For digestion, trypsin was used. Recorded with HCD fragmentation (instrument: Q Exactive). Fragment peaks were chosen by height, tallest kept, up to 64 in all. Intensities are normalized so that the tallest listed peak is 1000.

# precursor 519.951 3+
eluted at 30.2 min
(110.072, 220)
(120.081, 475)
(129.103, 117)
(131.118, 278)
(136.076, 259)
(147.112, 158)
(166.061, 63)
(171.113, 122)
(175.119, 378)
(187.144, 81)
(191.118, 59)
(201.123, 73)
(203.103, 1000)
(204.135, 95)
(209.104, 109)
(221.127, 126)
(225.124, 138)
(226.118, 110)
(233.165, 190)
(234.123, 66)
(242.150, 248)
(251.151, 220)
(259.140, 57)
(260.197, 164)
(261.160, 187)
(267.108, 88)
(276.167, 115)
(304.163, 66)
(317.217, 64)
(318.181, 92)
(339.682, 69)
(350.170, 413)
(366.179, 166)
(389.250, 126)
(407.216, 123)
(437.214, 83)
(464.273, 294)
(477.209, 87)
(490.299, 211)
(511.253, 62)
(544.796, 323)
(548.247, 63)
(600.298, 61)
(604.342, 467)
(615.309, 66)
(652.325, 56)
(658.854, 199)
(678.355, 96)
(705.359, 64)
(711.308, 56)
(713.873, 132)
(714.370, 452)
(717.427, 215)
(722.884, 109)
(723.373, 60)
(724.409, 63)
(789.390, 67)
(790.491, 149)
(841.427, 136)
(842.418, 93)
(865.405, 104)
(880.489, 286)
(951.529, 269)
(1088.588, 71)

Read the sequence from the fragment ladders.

A neutral mass of 1556.831 Da follows from the precursor at m/z 519.951 with charge 3+.

From the C-terminus, the y series, with water plus one proton (19.018) as its origin:
y1 175.119: +156.101 = R
y2 276.167: +101.048 = T
y3 389.250: +113.083 = L/I
y4 490.299: +101.049 = T
y5 604.342: +114.043 = N
y6 717.427: +113.085 = L/I
y7 880.489: +163.062 = Y
y8 951.529: +71.040 = A
y9 1088.588: +137.059 = H
What is left from the last y ion to MH+: 469.25 = unidentified residues

The b-ion series, read from the N-terminus, with a start of 1.007 (one proton):
b2 242.150: +241.143 = possibly L/I + Q
b 678.355: +436.205 = unidentified residues
b 841.427: +163.072 = Y

Given the precursor mass, the b ion at 242.150 and the y ion at 1088.588 break bonds that are 228.11 apart: possibly D + L/I, or E + V, or M + P

Partial sequence: {241.143}{228.11}HAYLNTLTR. I and L are not distinguished.

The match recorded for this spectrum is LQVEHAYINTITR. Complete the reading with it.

LQ weighs 241.143, for the gap of 241.143.
VE weighs 228.111, for the gap of 228.11.
Calculated mass 1556.831 Da; observed 1556.831 Da.

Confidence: almost certain, 99%
Fragment ions: 604.342 y5+; 714.370 y12-NH3++; 175.119 y1+; 544.796 y9++; 880.489 y7+; 951.529 y8+; 136.076 immonium Y; 242.150 b2+; 110.072 immonium H; 717.427 y6+; 490.299 y4+; 658.854 y11++; 366.179 internal-VEH; 225.124 b2-NH3+; 841.427 b7+; 713.873 y12-H2O++; 389.250 y3+; 276.167 y2+; 209.104 internal-HA; 722.884 y12++; 678.355 b6+; 267.108 internal-EH; 437.214 internal-VEHA; 1088.588 y9+; 339.682 b6++; 304.163 b5++; 259.140 y2-NH3+